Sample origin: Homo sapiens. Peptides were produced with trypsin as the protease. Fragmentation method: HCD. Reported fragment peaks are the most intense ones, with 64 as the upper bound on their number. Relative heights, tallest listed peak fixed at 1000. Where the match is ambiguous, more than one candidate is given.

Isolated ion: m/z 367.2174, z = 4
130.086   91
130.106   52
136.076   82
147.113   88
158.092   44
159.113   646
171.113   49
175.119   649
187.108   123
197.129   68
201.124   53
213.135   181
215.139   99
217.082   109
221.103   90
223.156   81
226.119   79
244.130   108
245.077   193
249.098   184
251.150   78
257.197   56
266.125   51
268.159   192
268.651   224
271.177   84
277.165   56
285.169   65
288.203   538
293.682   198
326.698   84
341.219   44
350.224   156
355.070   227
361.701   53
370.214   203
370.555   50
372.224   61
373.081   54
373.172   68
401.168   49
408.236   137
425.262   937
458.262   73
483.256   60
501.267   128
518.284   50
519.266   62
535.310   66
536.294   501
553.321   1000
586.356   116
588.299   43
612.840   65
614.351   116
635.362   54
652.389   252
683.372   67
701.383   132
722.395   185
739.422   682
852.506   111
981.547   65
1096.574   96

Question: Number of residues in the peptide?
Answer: Residues: 12.

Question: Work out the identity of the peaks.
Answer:
| m/z | ion |
|---|---|
| 175.119 | y_1+ +R |
| 288.203 | y_2+ +I |
| 425.262 | y_3+ +H |
| 213.135 | y_3++ |
| 553.321 | y_4+ +Q |
| 277.165 | y_4++ |
| 652.389 | y_5+ +V |
| 326.698 | y_5++ |
| 739.422 | y_6+ +S |
| 370.214 | y_6++ |
| 852.506 | y_7+ +I |
| 981.547 | y_8+ +E |
| 1096.574 | y_9+ +D |
| 612.840 | y_10++ +K |
| 614.351 | b_5+ |
| 158.092 | y_1-NH3+ |
| 271.177 | y_2-NH3+ |
| 408.236 | y_3-NH3+ |
| 535.310 | y_4-H2O+ |
| 536.294 | y_4-NH3+ |
| 268.651 | y_4-NH3++ |
| 635.362 | y_5-NH3+ |
| 722.395 | y_6-NH3+ |
| 361.701 | y_6-NH3++ |
| 586.356 | a_5+ |
| 159.113 | internal SV-CO |
| 187.108 | internal SV |
| 201.124 | internal IS |
| 217.082 | internal DE-CO |
| 223.156 | internal HI-CO |
| 244.130 | internal KD |
| 245.077 | internal DE |
| 251.150 | internal HI |
| 257.197 | internal KK |
| 266.125 | internal QH |
| 372.224 | internal KKD |
| 373.172 | internal KDE |
| 501.267 | internal KKDE |

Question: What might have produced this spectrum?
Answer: LKKDEISVQHIR, probability 99%

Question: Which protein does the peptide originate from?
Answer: Tetratricopeptide repeat protein 19, mitochondrial (TTC19, Q6DKK2), residues 350 to 361.

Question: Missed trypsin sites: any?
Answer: The sequence shows 2: after K2 and K3.

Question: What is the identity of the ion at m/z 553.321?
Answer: The peak at m/z 553.321 belongs to y_4+, i.e. the last 4 residues (QHIR), charge 1+.

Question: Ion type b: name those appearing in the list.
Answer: b5.